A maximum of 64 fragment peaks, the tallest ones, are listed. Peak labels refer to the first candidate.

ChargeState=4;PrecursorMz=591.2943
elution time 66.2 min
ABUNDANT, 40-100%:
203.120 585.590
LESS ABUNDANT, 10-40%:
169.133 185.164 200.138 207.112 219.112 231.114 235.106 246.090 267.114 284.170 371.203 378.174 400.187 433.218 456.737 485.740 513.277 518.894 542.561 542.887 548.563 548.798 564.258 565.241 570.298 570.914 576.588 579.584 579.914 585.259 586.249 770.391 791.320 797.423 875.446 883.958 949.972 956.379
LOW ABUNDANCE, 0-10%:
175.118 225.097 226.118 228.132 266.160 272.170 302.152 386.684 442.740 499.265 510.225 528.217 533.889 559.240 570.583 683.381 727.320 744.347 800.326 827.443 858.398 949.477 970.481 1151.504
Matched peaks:
ion	m/z
y(2) +HK	284.170
y(3) +S	371.203
y(4) +Q	499.265
y(5) +A	570.298
y(6) +L	683.381
y(7) +N	797.423
y(14)++	770.391
y(16)++ +NI	883.958
y(17)++ +M	949.477
b(2) +MV	231.114
b(3) +A	302.152
y(2)-H2O	266.160
y(16)-NH3++	875.446
a(2)	203.120
y(17)++ isotope	949.972
Peptide matches:
- MVAYMNITDRADLANLAQSHK | almost certain
Formula: C100H164N30O32S2 | Precursor error: -3.7 ppm | Cleavages seen: 11 of 20 | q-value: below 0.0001 | Protein match: Aconitate hydratase A (acnA, A0A0K2G845) | Neutral mass: 2361.148 Da | Order not shown by the fragments: M1-V2, N6-I7, T8-A14, H20-K21

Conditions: Origin (species): Nitrospira moscoviensis. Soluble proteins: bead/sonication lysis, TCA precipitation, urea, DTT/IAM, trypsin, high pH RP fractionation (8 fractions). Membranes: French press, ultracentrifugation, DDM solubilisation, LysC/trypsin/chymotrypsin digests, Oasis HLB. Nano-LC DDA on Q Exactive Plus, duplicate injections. Sample conditions: run type: fraction series; strain: M-1; genome: NZ_CP011801.1; material: cells; medium: NOB mineral salts medium with nitrite; setting: membrane bioreactor, steady state; extract: soluble protein fraction, high pH reversed-phase fractionated; fraction: high pH fraction 6. Proteins were subjected to digestion with trypsin.